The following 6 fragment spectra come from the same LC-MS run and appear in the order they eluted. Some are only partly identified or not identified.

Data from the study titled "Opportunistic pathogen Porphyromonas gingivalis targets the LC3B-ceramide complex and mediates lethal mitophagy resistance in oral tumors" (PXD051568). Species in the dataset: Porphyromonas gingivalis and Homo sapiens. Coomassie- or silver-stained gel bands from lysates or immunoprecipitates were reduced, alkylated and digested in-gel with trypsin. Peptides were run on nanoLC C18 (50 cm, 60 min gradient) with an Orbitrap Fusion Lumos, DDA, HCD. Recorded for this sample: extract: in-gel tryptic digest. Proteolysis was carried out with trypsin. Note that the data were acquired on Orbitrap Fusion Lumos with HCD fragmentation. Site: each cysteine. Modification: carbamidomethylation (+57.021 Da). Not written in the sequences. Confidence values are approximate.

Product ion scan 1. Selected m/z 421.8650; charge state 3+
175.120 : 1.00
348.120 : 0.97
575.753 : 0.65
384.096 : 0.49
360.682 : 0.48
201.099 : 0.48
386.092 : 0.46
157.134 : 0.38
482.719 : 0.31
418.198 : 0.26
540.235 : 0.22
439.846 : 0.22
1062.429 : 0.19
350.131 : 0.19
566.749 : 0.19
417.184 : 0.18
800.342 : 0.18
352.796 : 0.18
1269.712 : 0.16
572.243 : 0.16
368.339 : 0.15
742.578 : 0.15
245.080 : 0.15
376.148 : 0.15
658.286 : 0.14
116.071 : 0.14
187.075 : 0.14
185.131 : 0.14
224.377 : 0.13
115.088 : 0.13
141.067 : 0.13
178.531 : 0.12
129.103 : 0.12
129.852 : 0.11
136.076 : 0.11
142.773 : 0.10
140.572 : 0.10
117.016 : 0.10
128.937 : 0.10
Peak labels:
ion	m/z
a2	157.134
y1	175.120
b2	185.131
y5++	360.682
y6++	418.198
y7++	482.719
y8++	540.235
y9-H2O++	566.749
y9++	575.753
y8-NH3	1062.429
Putative peptide: IADEDRGNW[Dioxidation]R
Confidence: 85%
PTMs: dioxidation on W9
Cleavages seen: 6 of 9

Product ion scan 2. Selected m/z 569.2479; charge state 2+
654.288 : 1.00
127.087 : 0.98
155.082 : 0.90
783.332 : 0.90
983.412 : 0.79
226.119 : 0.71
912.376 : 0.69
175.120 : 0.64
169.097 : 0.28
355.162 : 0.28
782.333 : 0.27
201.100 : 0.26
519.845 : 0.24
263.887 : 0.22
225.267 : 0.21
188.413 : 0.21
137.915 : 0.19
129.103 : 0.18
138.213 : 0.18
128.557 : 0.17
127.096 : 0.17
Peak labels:
ion	m/z
a2	127.087
b2	155.082
int(PA)	169.097
y1	175.120
b3	226.119
b4	355.162
y5	654.288
y6	783.332
y7	912.376
y8	983.412
Putative peptide: GPAEESSSW[Dioxidation]R
Confidence: 85%
PTMs: dioxidation on W9
Cleavages seen: 5 of 9

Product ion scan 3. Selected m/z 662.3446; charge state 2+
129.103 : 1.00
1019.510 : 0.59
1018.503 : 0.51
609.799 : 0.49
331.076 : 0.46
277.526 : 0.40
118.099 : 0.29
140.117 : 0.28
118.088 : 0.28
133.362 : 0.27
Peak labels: nothing assigned
Putative peptide: none found

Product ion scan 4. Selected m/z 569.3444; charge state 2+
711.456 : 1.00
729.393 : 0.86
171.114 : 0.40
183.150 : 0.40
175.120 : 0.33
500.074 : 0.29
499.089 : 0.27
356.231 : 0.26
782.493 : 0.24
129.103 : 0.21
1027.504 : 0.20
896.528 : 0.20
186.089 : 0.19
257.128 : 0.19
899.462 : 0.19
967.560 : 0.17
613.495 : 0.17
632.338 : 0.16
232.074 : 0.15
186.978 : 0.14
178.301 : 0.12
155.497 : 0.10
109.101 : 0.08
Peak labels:
ion	m/z
b2	171.114
y1	175.120
int(AN)	186.089
int(AAN)	257.128
y6++	356.231
y6	711.456
y7	782.493
y8	896.528
y9	967.560
Putative peptide: VAANAPK[Formyl]GILR
Confidence: 90%
PTMs: formylation on K7
Cleavages seen: 5 of 10

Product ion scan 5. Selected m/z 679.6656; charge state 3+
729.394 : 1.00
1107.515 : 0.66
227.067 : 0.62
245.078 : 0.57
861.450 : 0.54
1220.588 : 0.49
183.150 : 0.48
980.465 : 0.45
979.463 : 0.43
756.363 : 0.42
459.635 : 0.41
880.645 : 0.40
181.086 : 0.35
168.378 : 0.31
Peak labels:
ion	m/z
b2-H2O	227.067
b2	245.078
y6	729.394
y13++	756.363
y15++	861.450
y8	979.463
y8 13C	980.465
y9	1107.515
y10	1220.588
Putative peptide: EDAPIGPHLQSM[Dioxidation]PSEQIR
Confidence: 40%

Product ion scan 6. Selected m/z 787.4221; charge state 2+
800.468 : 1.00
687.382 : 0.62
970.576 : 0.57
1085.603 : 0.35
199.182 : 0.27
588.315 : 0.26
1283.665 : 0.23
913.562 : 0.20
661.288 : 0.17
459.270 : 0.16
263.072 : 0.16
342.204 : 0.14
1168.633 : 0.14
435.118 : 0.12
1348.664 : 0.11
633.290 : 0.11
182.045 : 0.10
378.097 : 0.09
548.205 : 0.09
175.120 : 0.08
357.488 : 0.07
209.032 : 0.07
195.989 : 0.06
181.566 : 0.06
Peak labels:
ion	m/z
y1	175.120
a2	199.182
int(DM[Oxidation])	263.072
b3	342.204
int(DM[Oxidation]D)	378.097
int(DM[Oxidation]DG)	435.118
y3	459.270
y4	588.315
b6	661.288
y5	687.382
y6	800.468
y7	913.562
y8	970.576
y9	1085.603
y10-CH4SO	1168.633
y11-CH4SO	1283.665
Putative peptide: LLDM[Oxidation]DGIIVEK[Formyl]QR
Confidence: 90%
PTMs: oxidation on M4 and formylation on K11
Cleavages seen: 9 of 12